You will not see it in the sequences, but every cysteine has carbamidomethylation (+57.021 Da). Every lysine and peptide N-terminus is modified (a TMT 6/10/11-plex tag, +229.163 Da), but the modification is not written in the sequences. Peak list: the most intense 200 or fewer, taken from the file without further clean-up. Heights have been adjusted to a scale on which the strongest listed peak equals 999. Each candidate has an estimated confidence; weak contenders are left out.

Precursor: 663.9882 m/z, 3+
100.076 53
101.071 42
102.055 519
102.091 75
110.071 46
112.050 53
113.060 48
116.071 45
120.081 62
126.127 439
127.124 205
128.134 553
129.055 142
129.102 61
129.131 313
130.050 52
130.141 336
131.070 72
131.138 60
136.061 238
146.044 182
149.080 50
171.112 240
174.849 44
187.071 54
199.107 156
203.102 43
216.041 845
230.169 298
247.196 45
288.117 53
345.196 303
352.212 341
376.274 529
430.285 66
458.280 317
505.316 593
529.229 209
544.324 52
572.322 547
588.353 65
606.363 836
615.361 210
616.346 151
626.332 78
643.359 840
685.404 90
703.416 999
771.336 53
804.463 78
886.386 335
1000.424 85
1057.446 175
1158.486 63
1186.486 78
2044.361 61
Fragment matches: 102.055 Imm-E | 126.127 reporter ion | 127.124 reporter ion | 128.134 reporter ion | 129.131 reporter ion | 130.141 reporter ion | 131.138 reporter ion | 171.112 internal-TP-CO | 187.071 internal-GE | 199.107 internal-TP | 216.041 Imm-Y(ph) | 230.169 tag ion | 288.117 internal-GET | 345.196 b1 | 352.212 y4²⁺ | 376.274 y1 | 430.285 a2 | 458.280 b2 | 505.316 y2 | 544.324 a3 | 572.322 b3 | 588.353 y3-H2O | 606.363 y3 | 615.361 a4 | 626.332 b4-NH3 | 643.359 b4 | 685.404 y4-H2O | 703.416 y4 | 804.463 y5 | 886.386 b5 | 1000.424 b6 | 1057.446 b7 | 1186.486 b8
Top candidate: DINAY[Phospho]NGETPTEK
Chance of being right: 99%
Chemical formula: C77[13C]8H135N18[15N]2O32P
Calculated mass: 1988.9498 Da
Error: -3.5 ppm
Bonds covered: 12 of 12
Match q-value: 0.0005
Protein: Peroxiredoxin-6 (Prdx6, O08709)
Order taken from the database: none

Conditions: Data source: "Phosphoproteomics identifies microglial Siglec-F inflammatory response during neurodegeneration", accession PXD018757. The analysed material came from Mus musculus. Recorded for this sample: method: TMT labelled, phosphopeptide enrichment, LC-MS/MS; extract: phosphotyrosine enrichment. Digestion enzyme: trypsin. Fragmentation by HCD.